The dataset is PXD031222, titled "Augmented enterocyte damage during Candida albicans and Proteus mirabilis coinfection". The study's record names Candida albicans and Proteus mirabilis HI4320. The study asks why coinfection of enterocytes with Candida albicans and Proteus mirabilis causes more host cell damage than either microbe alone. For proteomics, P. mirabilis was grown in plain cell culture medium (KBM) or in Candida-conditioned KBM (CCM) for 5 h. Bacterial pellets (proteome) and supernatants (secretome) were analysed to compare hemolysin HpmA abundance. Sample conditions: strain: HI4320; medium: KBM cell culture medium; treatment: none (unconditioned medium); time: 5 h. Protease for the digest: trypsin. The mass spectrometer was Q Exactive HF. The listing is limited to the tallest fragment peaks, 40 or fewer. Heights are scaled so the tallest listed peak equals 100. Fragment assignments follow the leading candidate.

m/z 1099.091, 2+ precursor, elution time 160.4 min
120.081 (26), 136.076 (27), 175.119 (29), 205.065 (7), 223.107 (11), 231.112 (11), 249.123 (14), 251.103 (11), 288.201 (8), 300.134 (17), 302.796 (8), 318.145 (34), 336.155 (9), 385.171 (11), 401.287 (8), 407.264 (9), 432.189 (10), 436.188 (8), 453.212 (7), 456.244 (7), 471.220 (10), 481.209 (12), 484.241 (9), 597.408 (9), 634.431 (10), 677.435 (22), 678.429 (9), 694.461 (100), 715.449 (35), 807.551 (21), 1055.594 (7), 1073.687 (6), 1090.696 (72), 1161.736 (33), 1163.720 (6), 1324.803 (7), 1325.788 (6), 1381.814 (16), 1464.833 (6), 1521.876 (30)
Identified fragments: 175.12 [y(1) +R]; 288.20 [y(2) +L]; 401.29 [y(3) +I]; 597.41 [y(5) +PV]; 694.46 [y(6) +P]; 807.55 [y(7) +L]; 1090.70 [y(10) +PSV]; 1161.74 [y(11) +A]; 1324.80 [y(12) +Y]; 1381.81 [y(13) +G]; 249.12 [b(2) +FT]; 336.16 [b(3) +S]; 677.44 [y(6)-NH3]; 1521.88 [y(15)-CH4SO]; 231.11 [b(2)-H2O]; 318.15 [b(3)-H2O]; 481.21 [b(4)-H2O]; 205.07 [GM[Oxidation] internal]; 223.11 [SY-CO internal]; 251.10 [SY internal]; 407.26 [VLPP internal]; 120.08 [immonium F]; 136.08 [immonium Y]
Putative IDs: {"FTSYIGM[Oxidation]GYAPSVLPPVILR": "99%"}
Modified residues: oxidation on M7
Chemical formula: C104H161N23O27S
Theoretical neutral mass: 2196.1653 Da
Explained intensity: 75%
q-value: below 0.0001
Taxon: Proteus mirabilis
Measured neutral mass: 2196.167 Da
Order taken from the database: F1-T2, Y4-M7, P11-V13, P16-V17